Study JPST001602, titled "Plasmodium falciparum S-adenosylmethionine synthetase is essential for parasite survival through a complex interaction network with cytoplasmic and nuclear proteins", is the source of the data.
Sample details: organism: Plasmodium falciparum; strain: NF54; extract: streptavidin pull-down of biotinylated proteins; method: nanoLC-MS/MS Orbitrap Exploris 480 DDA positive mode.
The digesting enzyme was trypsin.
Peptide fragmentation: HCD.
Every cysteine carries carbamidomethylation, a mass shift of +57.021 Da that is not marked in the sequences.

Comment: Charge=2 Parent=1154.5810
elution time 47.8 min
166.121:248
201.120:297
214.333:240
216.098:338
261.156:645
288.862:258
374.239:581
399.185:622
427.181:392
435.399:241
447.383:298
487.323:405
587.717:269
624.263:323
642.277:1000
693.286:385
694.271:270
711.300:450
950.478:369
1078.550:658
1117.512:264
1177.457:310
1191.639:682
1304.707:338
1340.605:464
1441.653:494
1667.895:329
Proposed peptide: [Gln->pyro-Glu]-QSDINTSFQLIQNSFDILNK
Chance of being right: 90%
PTMs: cyclisation to pyroglutamate on the N-terminus
Elemental formula: C102H158N26O35
Matched intensity: 63%
Backbone bonds with an ion: 9 of 19
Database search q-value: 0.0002
Order taken from the database: Q1-I4, N5-T6, S7-Q9, N13-D16, N19-K20
Annotated peaks: 216.10 = int(NT) | 261.16 = y(2) | 374.24 = y(3) | 399.19 = a(4) | 427.18 = b(4) | 487.32 = y(4) | 624.26 = b(6)-H2O | 642.28 = b(6) | 711.30 = b(7)-H2O | 950.48 = y(8) | 1078.55 = y(9) | 1117.51 = b(10) | 1191.64 = y(10) | 1304.71 = y(11)